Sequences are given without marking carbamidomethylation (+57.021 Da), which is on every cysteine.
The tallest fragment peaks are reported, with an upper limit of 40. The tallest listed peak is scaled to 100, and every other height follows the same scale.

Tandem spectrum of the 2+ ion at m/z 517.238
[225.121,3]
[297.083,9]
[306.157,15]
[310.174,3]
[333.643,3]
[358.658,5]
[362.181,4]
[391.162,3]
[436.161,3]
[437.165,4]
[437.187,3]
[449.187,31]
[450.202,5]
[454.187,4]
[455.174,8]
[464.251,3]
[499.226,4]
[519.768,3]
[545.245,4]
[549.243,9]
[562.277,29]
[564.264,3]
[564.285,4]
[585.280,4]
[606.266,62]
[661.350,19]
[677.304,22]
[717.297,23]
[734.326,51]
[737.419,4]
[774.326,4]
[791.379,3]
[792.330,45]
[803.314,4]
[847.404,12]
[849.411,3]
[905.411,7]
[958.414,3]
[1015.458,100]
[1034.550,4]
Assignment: QLDDLCNR [99%]
PTMs: only the fixed ones | Calculated mass: 1032.4658 Da | Explained intensity: 30% | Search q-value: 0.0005 | Protein: Chromosome-partitioning protein ParB (parB, B8GW30) | Taxon: Caulobacter vibrioides | Neutral mass: 1032.461 Da | Cleavage: one end was not made by the enzyme
Fragment assignments:
| m/z | ion |
|---|---|
| 225.121 | b2-NH3 |
| 449.187 | y3 |
| 454.187 | b4-H2O |
| 455.174 | b4-NH3 |
| 545.245 | y4-NH3 |
| 562.277 | y4 |
| 585.280 | b5 |
| 677.304 | y5 |
| 774.326 | y6-H2O |
| 792.330 | y6 |
| 905.411 | y7 |

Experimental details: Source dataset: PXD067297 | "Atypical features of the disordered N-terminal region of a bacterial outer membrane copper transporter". Species: Caulobacter vibrioides NA1000. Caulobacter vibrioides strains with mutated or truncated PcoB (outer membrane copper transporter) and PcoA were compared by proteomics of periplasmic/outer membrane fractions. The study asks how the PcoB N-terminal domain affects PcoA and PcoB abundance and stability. The sample was digested using trypsin. The instrument was timsTOF Pro.